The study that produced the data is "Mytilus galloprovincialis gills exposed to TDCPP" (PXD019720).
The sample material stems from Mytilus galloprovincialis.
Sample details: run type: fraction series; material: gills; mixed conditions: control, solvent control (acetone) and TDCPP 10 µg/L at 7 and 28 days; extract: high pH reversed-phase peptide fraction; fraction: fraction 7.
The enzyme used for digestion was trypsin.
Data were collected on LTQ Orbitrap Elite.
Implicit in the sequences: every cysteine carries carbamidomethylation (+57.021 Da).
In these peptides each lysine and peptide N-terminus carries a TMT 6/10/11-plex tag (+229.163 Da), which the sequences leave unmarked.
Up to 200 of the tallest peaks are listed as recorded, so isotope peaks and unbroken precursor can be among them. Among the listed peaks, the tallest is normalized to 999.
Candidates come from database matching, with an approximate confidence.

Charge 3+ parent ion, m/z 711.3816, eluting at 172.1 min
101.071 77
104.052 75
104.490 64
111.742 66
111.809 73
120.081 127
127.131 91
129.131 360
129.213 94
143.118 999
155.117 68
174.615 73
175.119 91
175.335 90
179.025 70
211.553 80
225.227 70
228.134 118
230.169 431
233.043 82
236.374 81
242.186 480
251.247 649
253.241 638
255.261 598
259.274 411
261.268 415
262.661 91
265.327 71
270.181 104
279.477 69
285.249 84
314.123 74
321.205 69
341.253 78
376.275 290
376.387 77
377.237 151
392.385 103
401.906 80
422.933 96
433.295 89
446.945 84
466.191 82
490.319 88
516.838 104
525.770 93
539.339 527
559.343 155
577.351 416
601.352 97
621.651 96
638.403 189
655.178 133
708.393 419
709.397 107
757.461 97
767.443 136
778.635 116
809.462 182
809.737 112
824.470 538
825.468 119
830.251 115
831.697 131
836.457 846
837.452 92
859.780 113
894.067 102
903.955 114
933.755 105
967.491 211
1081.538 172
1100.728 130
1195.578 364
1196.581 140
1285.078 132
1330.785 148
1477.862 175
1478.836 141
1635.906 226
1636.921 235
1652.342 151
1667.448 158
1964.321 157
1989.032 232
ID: FISMQMGGNLGEVYK - almost certain, 99%
Modified residues: only the fixed ones
Molecular formula: C90[13C]8H156N20[15N]2O26S2
Monoisotopic mass: 2131.1212 Da
Matched intensity: 37%
Bonds covered: 13 of 14
Protein: Arginine kinase (MGAL_10B039074, A0A8B6G3L2)
Location: 246-260
Measured neutral mass: 2131.123 Da
Order taken from the database: none
Explained peaks:
376.275 y1+
539.339 y2+
638.403 y3+
767.443 y4+
824.470 y5+
377.237 b1+
490.319 b2+
577.351 b3+
708.393 b4+
836.457 b5+
967.491 b6+
1081.538 b8+
1195.578 b9+
559.343 b3-H2O+
101.071 imm Q
104.052 imm M
120.081 imm F
230.169 tag ion
127.131 reporter ion
129.131 reporter ion
709.397 b4+ 13C
825.468 y5+ 13C
1196.581 b9+ 13C